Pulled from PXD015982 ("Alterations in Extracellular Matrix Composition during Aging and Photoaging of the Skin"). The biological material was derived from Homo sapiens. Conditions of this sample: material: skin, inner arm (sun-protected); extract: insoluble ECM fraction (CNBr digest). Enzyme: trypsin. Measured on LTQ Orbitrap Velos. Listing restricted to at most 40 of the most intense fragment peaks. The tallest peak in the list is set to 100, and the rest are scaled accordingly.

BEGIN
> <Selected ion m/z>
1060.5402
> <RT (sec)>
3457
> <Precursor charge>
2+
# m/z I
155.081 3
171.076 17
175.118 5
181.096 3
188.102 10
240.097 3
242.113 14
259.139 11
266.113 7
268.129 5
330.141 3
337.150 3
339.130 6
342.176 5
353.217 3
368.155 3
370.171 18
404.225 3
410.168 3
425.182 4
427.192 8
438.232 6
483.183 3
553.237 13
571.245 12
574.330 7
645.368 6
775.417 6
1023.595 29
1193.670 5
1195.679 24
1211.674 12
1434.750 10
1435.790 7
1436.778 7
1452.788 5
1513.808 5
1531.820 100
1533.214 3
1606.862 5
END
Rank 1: GSP(+15.99)GAQGPP(+15.99)GAP(+15.99)GP(+15.99)LGIAGITGAR
Posterior probability: 25%
Other possibilities: GSP(+15.99)GAQGP(+15.99)P(+15.99)GAP(+15.99)GPLGIAGITGAR (confidence 10%)
The doubt is over which residue is modified.
Ion assignments, assuming the first: y17-18 at 1531.82, y11-18 at 1023.60, internal P(+15.99)GAQ at 370.17, internal P(+15.99)G at 171.08, internal P(+15.99)GA at 242.11, b7-18 at 553.24, y13 at 1211.67, b7 at 571.25, y16-18 at 1434.75, internal P(+15.99)GAQG at 427.19, y6 at 574.33, y7 at 645.37, y17^2+ at 775.42, y16 at 1452.79, y18 at 1606.86, y13-18 at 1193.67, y1 at 175.12, internal GPP(+15.99) at 268.13, y4 at 404.23, b5-18 at 368.16, internal GP at 155.08, b3-18 at 240.10